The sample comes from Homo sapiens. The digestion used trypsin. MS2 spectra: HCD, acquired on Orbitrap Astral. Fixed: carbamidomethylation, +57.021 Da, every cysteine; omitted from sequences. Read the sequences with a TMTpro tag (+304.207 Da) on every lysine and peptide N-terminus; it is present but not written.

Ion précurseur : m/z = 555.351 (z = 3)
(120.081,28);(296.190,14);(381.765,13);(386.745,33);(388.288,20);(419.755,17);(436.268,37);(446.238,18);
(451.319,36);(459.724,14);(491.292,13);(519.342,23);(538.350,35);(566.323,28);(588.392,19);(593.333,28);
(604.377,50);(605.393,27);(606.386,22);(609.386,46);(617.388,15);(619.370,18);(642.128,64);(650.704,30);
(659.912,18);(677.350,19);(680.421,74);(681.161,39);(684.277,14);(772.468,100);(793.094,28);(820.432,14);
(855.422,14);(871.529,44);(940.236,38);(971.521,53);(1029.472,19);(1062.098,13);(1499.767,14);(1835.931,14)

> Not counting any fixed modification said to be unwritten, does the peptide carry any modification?
No, none to report.

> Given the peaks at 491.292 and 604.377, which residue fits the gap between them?
Measured gap 113.085 versus residue mass 113.084: a match to leucine or isoleucine (L/I).

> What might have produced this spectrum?
WLPAVIAASK - 0.99

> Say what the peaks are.
- y3-H2O^2, 296.19
- y1, 451.32
- b1, 491.29
- y2, 538.35
- b2, 604.38
- y3, 609.39
- y4, 680.42
- b4, 772.47
- b5, 871.53